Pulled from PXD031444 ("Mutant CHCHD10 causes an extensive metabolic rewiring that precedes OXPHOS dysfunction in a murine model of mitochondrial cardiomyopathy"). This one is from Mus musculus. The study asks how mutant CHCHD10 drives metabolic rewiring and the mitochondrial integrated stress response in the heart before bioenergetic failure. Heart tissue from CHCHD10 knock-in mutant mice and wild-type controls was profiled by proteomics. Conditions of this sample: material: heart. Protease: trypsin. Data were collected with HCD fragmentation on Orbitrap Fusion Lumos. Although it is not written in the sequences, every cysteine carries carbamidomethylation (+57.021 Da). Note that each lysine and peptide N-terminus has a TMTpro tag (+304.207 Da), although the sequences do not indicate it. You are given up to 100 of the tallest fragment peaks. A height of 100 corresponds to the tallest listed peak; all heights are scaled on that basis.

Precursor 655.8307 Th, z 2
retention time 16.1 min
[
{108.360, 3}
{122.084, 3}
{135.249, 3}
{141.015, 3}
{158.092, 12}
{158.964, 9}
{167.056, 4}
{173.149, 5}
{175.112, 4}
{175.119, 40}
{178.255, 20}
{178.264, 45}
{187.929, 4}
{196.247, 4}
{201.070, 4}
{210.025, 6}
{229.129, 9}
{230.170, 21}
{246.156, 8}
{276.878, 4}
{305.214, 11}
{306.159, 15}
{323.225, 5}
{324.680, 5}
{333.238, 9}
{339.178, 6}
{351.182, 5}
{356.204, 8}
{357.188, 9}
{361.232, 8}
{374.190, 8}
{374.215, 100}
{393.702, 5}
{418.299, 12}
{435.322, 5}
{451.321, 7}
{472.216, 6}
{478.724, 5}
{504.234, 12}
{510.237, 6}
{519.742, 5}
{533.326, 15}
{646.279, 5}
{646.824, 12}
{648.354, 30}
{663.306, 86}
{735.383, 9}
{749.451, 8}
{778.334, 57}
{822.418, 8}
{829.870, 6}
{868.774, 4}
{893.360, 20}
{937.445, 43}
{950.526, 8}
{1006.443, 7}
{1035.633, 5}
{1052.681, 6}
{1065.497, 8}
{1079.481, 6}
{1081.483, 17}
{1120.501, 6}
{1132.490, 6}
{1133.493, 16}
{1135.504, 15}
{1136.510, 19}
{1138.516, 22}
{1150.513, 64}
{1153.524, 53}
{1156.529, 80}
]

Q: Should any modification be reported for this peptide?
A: None to report.

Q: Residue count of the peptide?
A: The peptide has 9 residues.

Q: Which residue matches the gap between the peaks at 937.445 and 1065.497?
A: The separation is 128.052, consistent with glutamine (Q) at residue mass 128.059.

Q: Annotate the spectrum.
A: 175.119 -> y1+; 246.156 -> y2+; 374.215 -> y3+; 663.306 -> y6+; 778.334 -> y7+; 893.360 -> y8+; 418.299 -> b1+; 533.326 -> b2+; 648.354 -> b3+; 735.383 -> b4+; 822.418 -> b5+; 937.445 -> b6+; 1065.497 -> b7+; 158.092 -> y1-NH3+; 229.129 -> y2-NH3+; 356.204 -> y3-H2O+; 357.188 -> y3-NH3+; 472.216 -> y4-NH3+; 646.279 -> y6-NH3+; 646.824 -> precursor-H2O++; 305.214 -> whole tag

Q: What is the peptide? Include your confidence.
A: LDDSSDQAR (confidence 0.99)

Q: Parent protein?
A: Ankyrin-3 (Ank3, G5E8K5), residues 1810 to 1818.

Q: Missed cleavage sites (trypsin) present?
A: No.

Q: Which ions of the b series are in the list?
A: b1, b2, b3, b4, b5, b6 and b7.

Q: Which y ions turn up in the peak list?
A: y1, y2, y3, y6, y7 and y8.